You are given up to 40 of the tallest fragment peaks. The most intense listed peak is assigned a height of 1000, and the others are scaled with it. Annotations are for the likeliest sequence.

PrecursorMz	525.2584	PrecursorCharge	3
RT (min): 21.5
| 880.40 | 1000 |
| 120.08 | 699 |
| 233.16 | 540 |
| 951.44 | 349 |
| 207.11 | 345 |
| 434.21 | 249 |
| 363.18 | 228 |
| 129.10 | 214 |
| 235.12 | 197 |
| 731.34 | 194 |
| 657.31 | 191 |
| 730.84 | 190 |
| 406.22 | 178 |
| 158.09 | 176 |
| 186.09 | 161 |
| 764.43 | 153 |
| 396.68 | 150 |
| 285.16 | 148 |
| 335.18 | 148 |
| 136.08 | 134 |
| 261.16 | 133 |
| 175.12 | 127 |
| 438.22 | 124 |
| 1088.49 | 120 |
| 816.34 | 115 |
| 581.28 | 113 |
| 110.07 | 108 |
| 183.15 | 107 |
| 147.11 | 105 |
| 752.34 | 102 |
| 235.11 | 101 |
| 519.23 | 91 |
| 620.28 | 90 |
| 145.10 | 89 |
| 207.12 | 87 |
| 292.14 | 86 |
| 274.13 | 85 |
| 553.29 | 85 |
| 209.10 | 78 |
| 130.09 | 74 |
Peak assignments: immonium H (110.07); immonium F (120.08); immonium Y (136.08); y1-NH3+ (158.09); y1+ (175.12); internal PH-CO (207.12); internal HA (209.10); a2+ (233.16); internal PH (235.12); b2+ (261.16); internal GPH (292.14); internal AGPH (363.18); y4+ (519.23); y5+ (620.28); y12++ (657.31); y13++ (730.84); y13++ isotope (731.34); y7+ (880.40); y8+ (951.44); y9+ (1088.49)
Peptide candidates:
  IFAGPHAPYTC[+57.0215]SPR | almost certain
PTMs: carbamidomethylation on C11
Formula: C71H104N20O19S
Calculated mass: 1572.7507 Da
Precursor mass error: +1.7 ppm
Intensity explained: 63%
Backbone bonds with an ion: 8 of 13
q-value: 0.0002
From protein: 5-methylthioadenosine/S-adenosylhomocysteine deaminase (mtaD, F4LQQ2)
Neutral mass: 1572.753 Da

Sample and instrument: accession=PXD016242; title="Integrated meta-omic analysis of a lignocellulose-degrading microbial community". Experimental condition: organism: SEM1b microbial consortium (Ruminiclostridium thermocellum, Coprothermobacter proteolyticus, Methanothermobacter thermautotrophicus and others); material: cells from culture; medium: spruce cellulose medium; time: 23 h. Digestion was done with trypsin. Run on Q Exactive, fragmented with HCD.